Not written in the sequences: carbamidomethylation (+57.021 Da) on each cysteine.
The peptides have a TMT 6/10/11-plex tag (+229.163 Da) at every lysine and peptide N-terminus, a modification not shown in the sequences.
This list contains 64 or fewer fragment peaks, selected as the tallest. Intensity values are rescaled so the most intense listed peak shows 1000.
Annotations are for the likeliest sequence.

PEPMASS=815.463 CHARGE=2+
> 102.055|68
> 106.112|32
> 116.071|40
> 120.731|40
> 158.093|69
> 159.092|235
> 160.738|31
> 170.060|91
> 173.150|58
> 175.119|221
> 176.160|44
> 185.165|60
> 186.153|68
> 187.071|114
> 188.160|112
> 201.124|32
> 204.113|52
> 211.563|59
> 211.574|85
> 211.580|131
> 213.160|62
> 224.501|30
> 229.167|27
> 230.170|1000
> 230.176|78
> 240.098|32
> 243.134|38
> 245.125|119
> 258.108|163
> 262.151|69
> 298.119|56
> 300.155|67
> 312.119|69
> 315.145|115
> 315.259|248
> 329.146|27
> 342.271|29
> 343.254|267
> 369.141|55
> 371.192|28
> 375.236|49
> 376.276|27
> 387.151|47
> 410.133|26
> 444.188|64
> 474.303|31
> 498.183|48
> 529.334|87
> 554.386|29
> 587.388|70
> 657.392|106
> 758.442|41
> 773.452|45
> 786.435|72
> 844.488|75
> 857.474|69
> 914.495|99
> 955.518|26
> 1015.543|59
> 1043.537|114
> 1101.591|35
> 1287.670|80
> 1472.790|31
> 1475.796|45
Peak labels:
| m/z | ion |
|---|---|
| 102.055 | imm E |
| 158.093 | y1-17 |
| 159.092 | imm W |
| 175.119 | y1 |
| 230.170 | intact tag |
| 240.098 | internal EAG-18 |
| 245.125 | y2-17 |
| 258.108 | internal EAG |
| 262.151 | y2 |
| 300.155 | internal GEI |
| 315.259 | a1 |
| 329.146 | internal QEA |
| 343.254 | b1 |
| 371.192 | internal AGEI |
| 375.236 | y3 |
| 387.151 | internal EAGE |
| 444.188 | internal WQE |
| 474.303 | y4 |
| 529.334 | b2 |
| 587.388 | y5 |
| 657.392 | b3 |
| 758.442 | a4 |
| 773.452 | y7 |
| 786.435 | b4 |
| 844.488 | y8 |
| 857.474 | b5 |
| 914.495 | b6 |
| 955.518 | y9-18 |
| 1015.543 | a7 |
| 1043.537 | b7 |
| 1101.591 | y10 |
| 1287.670 | y11 |
Peptide matches:
  IWQEAGEIVLSR (99%)
Theoretical neutral mass: 1628.9089 Da
Bonds covered: 11 of 11
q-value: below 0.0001
Protein match: Chromosome transmission fidelity protein 18 homolog (cutlet, Q8IQ05)
Residues: 287-298
Neutral mass: 1628.911 Da
Residues whose order the peaks leave open: none

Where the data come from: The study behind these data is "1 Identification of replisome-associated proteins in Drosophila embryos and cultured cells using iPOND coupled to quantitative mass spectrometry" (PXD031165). The biological material was derived from Drosophila melanogaster. Sample details: material: whole embryos; time: 3-5 h after egg laying (post-MZT); extract: iPOND streptavidin pull-down of EdU-labelled nascent chromatin; multiplexed conditions: EdU pulse and thymidine chase replicates. Enzymatic digestion was performed using trypsin. Ions fragmented via HCD.